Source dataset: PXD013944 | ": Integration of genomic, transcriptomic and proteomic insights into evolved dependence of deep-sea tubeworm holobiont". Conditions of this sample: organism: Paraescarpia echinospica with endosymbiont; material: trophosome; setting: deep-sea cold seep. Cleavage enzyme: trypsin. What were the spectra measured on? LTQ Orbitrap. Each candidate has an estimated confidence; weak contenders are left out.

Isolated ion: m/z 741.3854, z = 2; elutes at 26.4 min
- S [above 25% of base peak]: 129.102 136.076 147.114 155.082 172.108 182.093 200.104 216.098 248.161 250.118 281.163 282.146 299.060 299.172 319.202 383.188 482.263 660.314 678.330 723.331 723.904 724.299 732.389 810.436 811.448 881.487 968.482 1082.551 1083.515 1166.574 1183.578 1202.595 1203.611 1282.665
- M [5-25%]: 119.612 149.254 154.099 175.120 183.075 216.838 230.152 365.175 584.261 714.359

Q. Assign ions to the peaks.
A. 147.114 y1, 248.161 y2, 319.202 y3, 482.263 y4, 810.436 y7, 881.487 y8, 1082.551 y10, 1282.665 y12, 200.104 b2, 299.172 b3, 129.102 y1-H2O, 230.152 y2-H2O, 1166.574 y11-NH3, 182.093 b2-H2O, 183.075 b2-NH3, 281.163 b3-H2O, 282.146 b3-NH3, 383.188 b4-NH3, 584.261 b6-NH3, 172.108 a2, 732.389 prec-H2O++, 216.098 TN internal, 136.076 Y immonium

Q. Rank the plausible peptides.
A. QAVTNSANTLYATK
Reliability: 0.99

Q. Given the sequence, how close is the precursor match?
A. Theoretical m/z 741.3834; mass error +2.7 ppm.